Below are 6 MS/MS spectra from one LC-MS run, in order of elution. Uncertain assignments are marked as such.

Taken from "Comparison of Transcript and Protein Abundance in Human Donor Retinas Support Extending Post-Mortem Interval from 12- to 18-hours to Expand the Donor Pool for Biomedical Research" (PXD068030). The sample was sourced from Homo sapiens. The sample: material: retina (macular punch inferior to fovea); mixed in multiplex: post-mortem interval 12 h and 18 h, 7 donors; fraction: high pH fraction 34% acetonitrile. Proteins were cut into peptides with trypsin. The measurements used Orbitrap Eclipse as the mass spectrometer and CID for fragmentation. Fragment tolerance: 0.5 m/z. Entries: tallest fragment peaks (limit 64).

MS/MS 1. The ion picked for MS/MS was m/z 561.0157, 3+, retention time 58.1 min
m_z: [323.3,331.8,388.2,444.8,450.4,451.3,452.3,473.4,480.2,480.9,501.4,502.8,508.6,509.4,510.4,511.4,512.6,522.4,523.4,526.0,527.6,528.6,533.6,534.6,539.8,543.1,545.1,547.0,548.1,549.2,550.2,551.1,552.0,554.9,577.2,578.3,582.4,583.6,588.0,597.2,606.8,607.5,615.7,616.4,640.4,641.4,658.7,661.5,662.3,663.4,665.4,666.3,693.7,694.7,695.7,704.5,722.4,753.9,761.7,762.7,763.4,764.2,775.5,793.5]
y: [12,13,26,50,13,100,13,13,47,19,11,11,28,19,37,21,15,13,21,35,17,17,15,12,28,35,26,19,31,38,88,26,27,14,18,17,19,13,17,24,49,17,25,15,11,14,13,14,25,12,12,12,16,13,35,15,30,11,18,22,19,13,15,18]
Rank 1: [TMTpro]-DELILRWK[TMTpro] (about even)
Measured neutral mass: 1680.025 Da
Marked peaks: {"444.8": "b5(2+)", "451.3": "y1", "452.3": "y1 13C", "510.4": "y5(2+)", "549.2": "b2", "662.3": "b3", "663.4": "b3 13C", "775.5": "b4 or y3-18", "793.5": "y3"}

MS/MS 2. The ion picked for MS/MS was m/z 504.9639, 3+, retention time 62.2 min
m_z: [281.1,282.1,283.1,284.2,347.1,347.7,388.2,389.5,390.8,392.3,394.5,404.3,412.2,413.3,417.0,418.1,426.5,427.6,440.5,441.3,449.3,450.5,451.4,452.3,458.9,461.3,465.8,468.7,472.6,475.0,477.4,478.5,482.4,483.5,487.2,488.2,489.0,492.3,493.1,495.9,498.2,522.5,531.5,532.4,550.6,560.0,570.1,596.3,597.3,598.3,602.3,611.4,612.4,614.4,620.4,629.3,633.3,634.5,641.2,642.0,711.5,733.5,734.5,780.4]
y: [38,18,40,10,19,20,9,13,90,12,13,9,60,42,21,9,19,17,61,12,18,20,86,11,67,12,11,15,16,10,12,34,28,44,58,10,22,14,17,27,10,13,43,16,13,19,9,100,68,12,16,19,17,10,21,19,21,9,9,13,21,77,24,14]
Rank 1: no reliable match
Measured neutral mass: 1511.870 Da

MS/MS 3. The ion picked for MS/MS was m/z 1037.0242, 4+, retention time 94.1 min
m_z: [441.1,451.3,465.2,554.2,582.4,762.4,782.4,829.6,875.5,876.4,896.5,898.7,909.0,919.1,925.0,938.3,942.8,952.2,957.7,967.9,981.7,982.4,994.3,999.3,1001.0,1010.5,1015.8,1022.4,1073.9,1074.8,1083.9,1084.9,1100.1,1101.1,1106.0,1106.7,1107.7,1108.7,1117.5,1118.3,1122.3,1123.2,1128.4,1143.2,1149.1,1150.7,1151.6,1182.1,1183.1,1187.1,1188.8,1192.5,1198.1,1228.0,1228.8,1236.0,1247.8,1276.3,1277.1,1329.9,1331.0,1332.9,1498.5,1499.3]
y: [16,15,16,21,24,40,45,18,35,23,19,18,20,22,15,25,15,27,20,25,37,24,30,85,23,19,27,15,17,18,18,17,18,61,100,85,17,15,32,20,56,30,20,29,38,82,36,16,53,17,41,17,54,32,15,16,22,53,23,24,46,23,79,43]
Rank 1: unknown
Measured neutral mass: 4144.068 Da

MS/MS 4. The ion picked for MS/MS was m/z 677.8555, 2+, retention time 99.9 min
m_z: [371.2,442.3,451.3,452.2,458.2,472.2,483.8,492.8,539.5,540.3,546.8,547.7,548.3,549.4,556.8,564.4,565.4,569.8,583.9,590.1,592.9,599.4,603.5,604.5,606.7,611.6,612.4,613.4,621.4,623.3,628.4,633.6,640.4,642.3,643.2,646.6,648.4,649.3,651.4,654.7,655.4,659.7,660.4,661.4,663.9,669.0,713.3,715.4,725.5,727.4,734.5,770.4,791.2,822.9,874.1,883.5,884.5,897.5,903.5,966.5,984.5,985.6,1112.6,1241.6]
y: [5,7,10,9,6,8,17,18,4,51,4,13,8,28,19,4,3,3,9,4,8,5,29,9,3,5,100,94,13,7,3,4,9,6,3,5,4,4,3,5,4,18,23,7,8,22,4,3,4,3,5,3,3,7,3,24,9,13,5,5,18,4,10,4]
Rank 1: unidentified
Measured neutral mass: 1353.696 Da

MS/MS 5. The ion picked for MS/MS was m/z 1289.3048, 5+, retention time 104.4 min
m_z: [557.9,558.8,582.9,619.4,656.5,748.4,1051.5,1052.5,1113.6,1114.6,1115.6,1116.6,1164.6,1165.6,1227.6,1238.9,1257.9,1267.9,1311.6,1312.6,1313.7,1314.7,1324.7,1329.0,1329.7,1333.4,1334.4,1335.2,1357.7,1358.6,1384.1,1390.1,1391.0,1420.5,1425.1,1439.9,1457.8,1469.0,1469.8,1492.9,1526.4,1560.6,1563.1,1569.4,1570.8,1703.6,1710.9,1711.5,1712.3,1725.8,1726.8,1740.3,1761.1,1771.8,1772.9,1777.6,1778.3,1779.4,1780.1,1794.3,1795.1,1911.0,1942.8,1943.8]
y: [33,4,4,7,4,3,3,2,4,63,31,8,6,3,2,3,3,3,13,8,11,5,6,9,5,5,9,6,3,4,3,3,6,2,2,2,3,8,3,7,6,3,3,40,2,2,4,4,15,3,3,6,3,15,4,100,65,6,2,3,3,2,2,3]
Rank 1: not identified
Measured neutral mass: 6441.488 Da

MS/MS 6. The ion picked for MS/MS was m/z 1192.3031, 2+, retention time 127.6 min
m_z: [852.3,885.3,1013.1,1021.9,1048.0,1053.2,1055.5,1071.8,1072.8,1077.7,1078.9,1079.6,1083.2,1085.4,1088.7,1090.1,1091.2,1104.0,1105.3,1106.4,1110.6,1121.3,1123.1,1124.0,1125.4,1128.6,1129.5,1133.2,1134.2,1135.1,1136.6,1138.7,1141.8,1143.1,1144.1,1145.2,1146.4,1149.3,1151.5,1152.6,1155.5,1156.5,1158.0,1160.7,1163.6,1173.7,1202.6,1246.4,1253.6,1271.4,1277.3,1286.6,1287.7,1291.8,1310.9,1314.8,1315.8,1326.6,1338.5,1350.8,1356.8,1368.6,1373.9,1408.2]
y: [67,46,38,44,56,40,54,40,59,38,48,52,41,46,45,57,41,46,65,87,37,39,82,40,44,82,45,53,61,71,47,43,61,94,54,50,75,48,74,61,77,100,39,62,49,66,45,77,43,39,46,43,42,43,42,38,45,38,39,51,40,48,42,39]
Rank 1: none found
Measured neutral mass: 2382.592 Da